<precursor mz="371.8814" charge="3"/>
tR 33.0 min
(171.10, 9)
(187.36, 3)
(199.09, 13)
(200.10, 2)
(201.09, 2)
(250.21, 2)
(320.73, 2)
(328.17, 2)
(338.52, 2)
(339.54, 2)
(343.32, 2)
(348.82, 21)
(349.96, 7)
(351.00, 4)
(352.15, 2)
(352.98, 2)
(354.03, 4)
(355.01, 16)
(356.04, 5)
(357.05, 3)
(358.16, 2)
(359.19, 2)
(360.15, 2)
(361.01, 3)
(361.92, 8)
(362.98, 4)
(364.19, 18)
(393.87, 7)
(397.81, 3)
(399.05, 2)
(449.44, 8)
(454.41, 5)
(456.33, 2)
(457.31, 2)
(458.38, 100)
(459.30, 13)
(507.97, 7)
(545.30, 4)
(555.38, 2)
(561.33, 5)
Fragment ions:
- 393.87: y7++
- 458.38: y8++
- 507.97: y9++
- 199.09: b2
- 361.92: b7-H2O++
- 171.10: a2
Call: VVESLPDAKR (high)
Molecular formula: C48H84N14O16
Theoretical neutral mass: 1112.6190 Da
Precursor mass error: +3.0 ppm
Explained intensity: 48%
Cleavages seen: 3 of 9
Stretches of unproven order: S4-R10

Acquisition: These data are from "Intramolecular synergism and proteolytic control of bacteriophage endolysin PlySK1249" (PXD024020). Species in the dataset: Streptococcus agalactiae FSL S3-026 and Streptococcus dysgalactiae subsp. equisimilis SK1249. The study examines how the multidomain architecture of the Streptococcus dysgalactiae phage endolysin PlySK1249 (amidase, LysM binding and CHAP endopeptidase domains) contributes to lysis and how host cell wall proteases cleave it. LC-MS/MS was used for three purposes: peptidoglycan digests from the full enzyme and truncated constructs, gel bands of proteolysed endolysin, and size-exclusion fractions of a cell wall protein extract, to identify the proteases. Peptidoglycan digests were filtered (5 kDa) and C18-desalted; gel bands and FASP-digested fractions were trypsin-digested. Nano-LC C18 reversed phase, data-dependent HCD on Q Exactive Plus or Orbitrap Fusion. Digestion enzyme: trypsin. The fragment scans are low resolution (about ±0.5 m/z).